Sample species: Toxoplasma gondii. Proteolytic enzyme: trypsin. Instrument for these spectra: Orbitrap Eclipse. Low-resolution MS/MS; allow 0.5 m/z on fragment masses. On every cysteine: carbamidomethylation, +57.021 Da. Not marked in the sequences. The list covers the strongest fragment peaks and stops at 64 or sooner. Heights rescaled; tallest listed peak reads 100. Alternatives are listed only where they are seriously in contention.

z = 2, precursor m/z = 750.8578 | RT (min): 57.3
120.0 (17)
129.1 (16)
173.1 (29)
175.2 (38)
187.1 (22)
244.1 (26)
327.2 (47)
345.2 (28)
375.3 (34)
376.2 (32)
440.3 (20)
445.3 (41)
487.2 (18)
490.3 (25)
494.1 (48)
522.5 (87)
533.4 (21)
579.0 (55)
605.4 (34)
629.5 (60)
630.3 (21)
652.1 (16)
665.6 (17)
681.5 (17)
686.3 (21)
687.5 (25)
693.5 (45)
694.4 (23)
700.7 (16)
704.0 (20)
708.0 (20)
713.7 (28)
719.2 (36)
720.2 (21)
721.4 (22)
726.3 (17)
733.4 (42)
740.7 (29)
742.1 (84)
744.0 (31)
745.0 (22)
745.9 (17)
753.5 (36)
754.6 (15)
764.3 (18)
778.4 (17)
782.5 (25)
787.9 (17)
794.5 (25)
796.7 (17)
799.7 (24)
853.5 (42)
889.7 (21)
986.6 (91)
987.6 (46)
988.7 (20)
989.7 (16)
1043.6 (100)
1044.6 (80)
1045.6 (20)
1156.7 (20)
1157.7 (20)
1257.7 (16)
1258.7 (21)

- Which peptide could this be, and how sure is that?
  DGATLGPHFDDSLR (high)

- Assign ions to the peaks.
  175.2 = y1; 375.3 = y3; 490.3 = y4; 605.4 = y5; 445.3 = y7++; 986.6 = y8; 494.1 = y8++; 1043.6 = y9; 522.5 = y9++; 1156.7 = y10; 579.0 = y10++; 1257.7 = y11; 629.5 = y11++; 693.5 = y13++; 173.1 = b2; 244.1 = b3; 345.2 = b4; 327.2 = b4-H2O; 440.3 = b5-H2O; 721.4 = a8; 742.1 = precursor-H2O++; 120.0 = F immonium; 987.6 = y8 isotope; 1044.6 = y9 isotope

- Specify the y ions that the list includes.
  y1, y3, y4, y5, y7, y8, y9, y10, y11 and y13.

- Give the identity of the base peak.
  That peak, m/z 1043.6, is y9: the last 9 residues (GPHFDDSLR), charge 1+.

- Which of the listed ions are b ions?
  b2, b3 and b4.

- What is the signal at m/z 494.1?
  m/z 494.1, ion y8++, the last 8 residues (PHFDDSLR), charge 2+.